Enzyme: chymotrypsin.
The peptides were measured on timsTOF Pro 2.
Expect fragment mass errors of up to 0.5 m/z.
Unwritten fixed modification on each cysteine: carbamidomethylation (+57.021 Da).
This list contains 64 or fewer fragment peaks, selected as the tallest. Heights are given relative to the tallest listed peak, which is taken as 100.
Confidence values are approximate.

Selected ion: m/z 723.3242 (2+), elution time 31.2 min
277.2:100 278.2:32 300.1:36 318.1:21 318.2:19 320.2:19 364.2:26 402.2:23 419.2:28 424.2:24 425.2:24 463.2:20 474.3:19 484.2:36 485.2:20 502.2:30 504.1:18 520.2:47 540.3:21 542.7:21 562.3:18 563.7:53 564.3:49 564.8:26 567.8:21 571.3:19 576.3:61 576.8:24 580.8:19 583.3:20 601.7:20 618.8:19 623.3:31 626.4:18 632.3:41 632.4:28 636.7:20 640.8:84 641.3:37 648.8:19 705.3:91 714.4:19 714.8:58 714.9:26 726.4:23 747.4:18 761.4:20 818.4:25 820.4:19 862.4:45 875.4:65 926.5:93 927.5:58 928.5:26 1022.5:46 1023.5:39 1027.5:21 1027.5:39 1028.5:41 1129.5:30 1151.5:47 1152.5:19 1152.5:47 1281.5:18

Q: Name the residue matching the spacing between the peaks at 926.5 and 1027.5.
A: That is a gap of 101.0, so it matches threonine (T) (residue mass 101.0).

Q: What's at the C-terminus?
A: Residue: phenylalanine (F).

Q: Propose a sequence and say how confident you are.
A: DSDTTGKLGFEEF
Probability: 99%

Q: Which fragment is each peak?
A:
300.1: b3-H2O
318.1: b3
419.2: b4
424.2: y3
502.2: b5-H2O
520.2: b5
571.3: y4
576.3: b11^2
640.8: b12^2
705.3: b7
714.4: prec-H2O^2
818.4: b8
875.4: b9
926.5: y8
927.5: y8 isotope
1022.5: b10
1027.5: y9
1151.5: b11
1152.5: b11 isotope